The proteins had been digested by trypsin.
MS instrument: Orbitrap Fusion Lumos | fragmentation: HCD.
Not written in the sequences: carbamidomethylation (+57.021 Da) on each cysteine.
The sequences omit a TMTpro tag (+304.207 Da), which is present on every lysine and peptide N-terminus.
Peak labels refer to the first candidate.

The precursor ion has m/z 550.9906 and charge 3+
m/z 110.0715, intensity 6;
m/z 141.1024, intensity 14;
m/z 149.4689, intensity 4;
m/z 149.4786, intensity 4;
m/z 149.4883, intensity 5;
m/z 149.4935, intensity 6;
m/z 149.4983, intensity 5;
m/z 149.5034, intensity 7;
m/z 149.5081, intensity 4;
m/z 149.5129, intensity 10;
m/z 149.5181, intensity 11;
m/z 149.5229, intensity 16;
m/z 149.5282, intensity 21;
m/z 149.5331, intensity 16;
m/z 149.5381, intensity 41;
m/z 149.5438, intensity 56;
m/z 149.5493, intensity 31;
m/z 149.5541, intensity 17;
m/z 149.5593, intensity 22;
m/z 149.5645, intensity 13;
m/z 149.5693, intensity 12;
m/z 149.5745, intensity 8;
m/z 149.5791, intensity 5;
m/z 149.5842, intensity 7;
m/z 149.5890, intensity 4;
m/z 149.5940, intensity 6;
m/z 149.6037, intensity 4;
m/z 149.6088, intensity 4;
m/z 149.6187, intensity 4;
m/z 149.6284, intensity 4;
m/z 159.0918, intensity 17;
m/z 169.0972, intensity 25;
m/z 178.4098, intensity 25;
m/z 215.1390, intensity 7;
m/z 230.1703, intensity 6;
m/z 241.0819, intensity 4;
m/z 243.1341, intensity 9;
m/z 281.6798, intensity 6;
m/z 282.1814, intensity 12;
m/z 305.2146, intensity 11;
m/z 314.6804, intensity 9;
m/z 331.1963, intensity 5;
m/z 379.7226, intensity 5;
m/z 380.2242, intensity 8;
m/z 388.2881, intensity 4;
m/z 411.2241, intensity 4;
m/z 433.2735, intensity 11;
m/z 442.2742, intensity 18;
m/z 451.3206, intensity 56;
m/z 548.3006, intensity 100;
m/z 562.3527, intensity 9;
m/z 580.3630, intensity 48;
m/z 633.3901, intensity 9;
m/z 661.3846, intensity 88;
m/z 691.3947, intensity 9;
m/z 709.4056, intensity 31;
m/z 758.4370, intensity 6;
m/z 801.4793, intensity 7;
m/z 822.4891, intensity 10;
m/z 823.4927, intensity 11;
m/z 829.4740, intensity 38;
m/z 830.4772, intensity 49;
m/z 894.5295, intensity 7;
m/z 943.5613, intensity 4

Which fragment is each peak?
[(451.3206, "y1 +K"), (580.3630, "y2 +E"), (709.4056, "y3 +E"), (822.4891, "y4 +L"), (433.2735, "b1 +Q"), (548.3006, "b2 +D"), (661.3846, "b3 +L"), (758.4370, "b4 +P"), (829.4740, "b5 +A"), (562.3527, "y2-H2O"), (281.6798, "y2-H2O++"), (691.3947, "y3-H2O"), (633.3901, "a3"), (801.4793, "a5"), (141.1024, "internal PA-CO"), (169.0972, "internal PA"), (215.1390, "internal LE-CO"), (243.1341, "internal LE"), (282.1814, "internal LPA"), (411.2241, "internal PALE"), (305.2146, "cleaved tag")]

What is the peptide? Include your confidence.
  QDLPALEEK	0.99

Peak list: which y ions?
y1, y2, y3 and y4.

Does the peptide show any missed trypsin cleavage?
No site was missed.

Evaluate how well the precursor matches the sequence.
From the calculated m/z, 550.9901, an error of +0.9 ppm follows.